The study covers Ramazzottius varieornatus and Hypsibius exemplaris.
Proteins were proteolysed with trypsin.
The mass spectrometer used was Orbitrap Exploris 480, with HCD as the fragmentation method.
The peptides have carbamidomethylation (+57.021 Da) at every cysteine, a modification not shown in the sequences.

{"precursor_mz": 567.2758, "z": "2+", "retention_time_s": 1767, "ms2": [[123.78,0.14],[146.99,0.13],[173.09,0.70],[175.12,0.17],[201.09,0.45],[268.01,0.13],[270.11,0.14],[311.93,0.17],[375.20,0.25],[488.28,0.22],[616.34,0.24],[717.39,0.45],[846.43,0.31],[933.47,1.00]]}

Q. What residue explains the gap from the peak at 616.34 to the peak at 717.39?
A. Gap 101.05: threonine (T), residue mass 101.05.

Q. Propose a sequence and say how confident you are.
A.
1. AESETQIAER [high, 99%]

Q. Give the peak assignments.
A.
y1 175.12
y3 375.20
y4 488.28
y5 616.34
y6 717.39
y7 846.43
y8 933.47
b2 201.09
b3-H2O 270.11
a2 173.09

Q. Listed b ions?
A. b2.

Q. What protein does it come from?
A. Laminin subunit beta-1 (BV898_01277, A0A1W0XCD3, Hypsibius exemplaris), residues 1653 to 1662.